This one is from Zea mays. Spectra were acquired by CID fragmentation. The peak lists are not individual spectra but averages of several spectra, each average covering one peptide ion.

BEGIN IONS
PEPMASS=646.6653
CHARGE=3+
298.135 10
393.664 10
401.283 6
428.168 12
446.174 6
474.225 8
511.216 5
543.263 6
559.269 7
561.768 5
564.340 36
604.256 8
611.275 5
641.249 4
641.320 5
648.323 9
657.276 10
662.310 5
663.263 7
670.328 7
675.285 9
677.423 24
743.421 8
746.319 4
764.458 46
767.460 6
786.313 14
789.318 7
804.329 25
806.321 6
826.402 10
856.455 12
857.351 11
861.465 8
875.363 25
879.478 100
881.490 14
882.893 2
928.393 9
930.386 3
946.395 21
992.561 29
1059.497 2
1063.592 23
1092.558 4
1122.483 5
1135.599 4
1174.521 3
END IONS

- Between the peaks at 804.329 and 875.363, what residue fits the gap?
  The difference is 71.034, which corresponds to alanine (A), residue mass 71.037.

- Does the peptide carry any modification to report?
  No reportable modification.

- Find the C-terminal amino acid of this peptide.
  Arginine, R.

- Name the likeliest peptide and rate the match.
  TGSEATQEAALDSLYLLR
Conf.: 99%
Could also be: n/a

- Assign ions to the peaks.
  401.283 is y3, 564.340 is y4, 677.423 is y5, 764.458 is y6, 879.478 is y7, 992.561 is y8, 1063.592 is y9, 446.174 is b5, 675.285 is b7, 804.329 is b8, 875.363 is b9, 946.395 is b10, 1059.497 is b11, 1174.521 is b12, 861.465 is y7-18, 428.168 is b5-18, 657.276 is b7-18, 786.313 is b8-18, 857.351 is b9-18, 928.393 is b10-18

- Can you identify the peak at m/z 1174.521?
  You are looking at b12 at m/z 1174.521, which corresponds to the first 12 residues (TGSEATQEAALD), charge 1+.

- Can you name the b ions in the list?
  b5, b7, b8, b9, b10, b11 and b12.

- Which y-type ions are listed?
  y3, y4, y5, y6, y7, y8 and y9.

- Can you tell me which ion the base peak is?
  You are looking at y7 at m/z 879.478, which corresponds to the last 7 residues (DSLYLLR), charge 1+.